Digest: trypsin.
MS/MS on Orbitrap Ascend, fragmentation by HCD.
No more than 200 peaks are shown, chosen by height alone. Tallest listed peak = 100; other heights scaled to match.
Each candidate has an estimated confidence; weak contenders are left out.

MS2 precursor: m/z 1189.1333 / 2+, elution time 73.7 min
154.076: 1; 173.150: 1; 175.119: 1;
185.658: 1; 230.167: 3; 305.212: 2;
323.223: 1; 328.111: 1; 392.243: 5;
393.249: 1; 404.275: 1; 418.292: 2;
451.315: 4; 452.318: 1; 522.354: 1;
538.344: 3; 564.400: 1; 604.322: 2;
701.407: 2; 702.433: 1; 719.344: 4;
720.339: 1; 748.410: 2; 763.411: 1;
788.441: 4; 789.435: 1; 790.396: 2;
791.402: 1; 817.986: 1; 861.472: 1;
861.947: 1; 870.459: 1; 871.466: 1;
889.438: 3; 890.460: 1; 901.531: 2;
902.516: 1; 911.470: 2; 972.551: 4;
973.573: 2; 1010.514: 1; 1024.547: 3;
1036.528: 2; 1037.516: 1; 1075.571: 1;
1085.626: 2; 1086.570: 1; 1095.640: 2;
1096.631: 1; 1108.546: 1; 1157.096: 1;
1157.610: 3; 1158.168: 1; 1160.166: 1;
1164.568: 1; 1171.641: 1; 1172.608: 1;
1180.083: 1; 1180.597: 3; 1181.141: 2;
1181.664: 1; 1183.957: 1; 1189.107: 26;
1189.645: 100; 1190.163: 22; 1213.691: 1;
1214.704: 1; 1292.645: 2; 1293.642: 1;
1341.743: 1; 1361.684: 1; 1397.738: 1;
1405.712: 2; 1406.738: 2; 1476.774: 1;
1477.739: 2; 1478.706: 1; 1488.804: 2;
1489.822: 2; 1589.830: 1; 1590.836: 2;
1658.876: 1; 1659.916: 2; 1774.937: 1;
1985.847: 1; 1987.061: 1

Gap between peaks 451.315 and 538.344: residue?
The gap equals 87.029 and corresponds to serine (S), which has a residue mass of 87.032.

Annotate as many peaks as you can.
m/z 392.24: b1
m/z 451.32: y1
m/z 719.34: b4
m/z 788.44: y4
m/z 972.55: y6
m/z 889.44: b6
m/z 538.34: y2
m/z 901.53: y5
m/z 305.21: cleaved tag
m/z 604.32: b3
m/z 701.41: y3
m/z 790.40: b5
m/z 1488.80: y10
m/z 1036.53: b7
m/z 1085.63: y7
m/z 1405.71: b10
m/z 1292.65: b9
m/z 1590.84: b12 13C
m/z 1164.57: b8
m/z 1476.77: b11
m/z 1658.88: b13-H2O
m/z 1589.83: b12
m/z 1293.64: b9 13C
m/z 1341.74: y9
m/z 1213.69: y8
m/z 1214.70: y8 13C
m/z 393.25: b1 13C
m/z 791.40: b5 13C
m/z 452.32: y1 13C
m/z 328.11: int(PDD)

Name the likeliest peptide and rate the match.
(+304.21)-SPDDAVFQQIALSYSK(+304.21) (confidence 99%)

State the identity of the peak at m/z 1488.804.
m/z 1488.804 corresponds to y10, i.e. the last 10 residues (FQQIALSYSK), charge 1+.

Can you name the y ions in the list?
y1, y2, y3, y4, y5, y6, y7, y8, y9 and y10.

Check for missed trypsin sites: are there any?
No site was missed.

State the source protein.
Carboxypeptidase D (CPD, O75976, Homo sapiens), residues 694 to 709; it is shared, with other genes numbering 1.